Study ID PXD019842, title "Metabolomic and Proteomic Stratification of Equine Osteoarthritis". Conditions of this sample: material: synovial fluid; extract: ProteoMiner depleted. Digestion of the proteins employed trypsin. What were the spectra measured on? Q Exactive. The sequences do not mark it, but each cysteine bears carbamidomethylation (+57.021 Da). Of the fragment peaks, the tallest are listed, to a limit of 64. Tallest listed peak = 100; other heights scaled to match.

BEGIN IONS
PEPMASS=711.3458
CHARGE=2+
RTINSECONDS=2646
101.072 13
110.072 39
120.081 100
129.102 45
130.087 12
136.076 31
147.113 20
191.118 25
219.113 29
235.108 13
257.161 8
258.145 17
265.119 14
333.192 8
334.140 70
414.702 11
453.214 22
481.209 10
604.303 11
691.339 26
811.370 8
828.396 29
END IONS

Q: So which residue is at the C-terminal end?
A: That is lysine (K).

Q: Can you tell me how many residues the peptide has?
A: It contains 12 residues.

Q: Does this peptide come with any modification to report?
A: No, there is none to report.

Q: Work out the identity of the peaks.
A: y1 147.113, y5 604.303, y6 691.339, y7 828.396, y7++ 414.702, b2 219.113, b3 334.140, b4 481.209, b8++ 453.214, y1-H2O 129.102, y1-NH3 130.087, y2-H2O 257.161, y2-NH3 258.145, y7-NH3 811.370, a2 191.118, imm. Q 101.072, imm. H 110.072, imm. F 120.081

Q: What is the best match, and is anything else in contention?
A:
#1 FADFIHSSNQQK	99%

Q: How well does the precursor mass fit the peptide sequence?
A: The calculated m/z equals 711.3440; accordingly, the error equals +2.5 ppm.